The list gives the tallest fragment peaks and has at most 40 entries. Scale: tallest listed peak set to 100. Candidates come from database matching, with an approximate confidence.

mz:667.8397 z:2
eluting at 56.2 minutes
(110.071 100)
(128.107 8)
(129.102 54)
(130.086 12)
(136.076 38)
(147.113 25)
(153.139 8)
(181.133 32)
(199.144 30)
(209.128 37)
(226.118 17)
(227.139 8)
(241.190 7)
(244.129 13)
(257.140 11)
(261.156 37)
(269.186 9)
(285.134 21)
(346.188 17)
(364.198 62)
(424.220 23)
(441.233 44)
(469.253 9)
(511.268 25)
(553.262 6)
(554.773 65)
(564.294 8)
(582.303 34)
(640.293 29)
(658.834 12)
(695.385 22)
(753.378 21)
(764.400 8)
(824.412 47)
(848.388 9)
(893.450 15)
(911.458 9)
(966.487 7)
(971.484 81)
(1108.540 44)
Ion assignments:
mz,ion
110.071,imm. H
129.102,y1-H2O
130.086,y1-NH3
136.076,imm. Y
147.113,y1
199.144,a2
209.128,b2-H2O
227.139,b2
244.129,y2-NH3
257.140,internal-HF-CO
261.156,y2
285.134,internal-HF
346.188,b3-H2O
364.198,b3
424.220,y3
469.253,internal-LHFA
511.268,b4
553.262,y4
554.773,y9^2
564.294,b5-H2O
582.303,b5
640.293,y5
658.834,p-H2O^2
695.385,b6
753.378,y6
824.412,y7
893.450,b8-H2O
911.458,b8
971.484,y8
1108.540,y9
Rank 1: (+42.01)-ALHFAISEYNK (prob. 99%)
Matched intensity: 86%

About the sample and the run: This one is from Homo sapiens. Protease: trypsin. Fragmentation mode: HCD.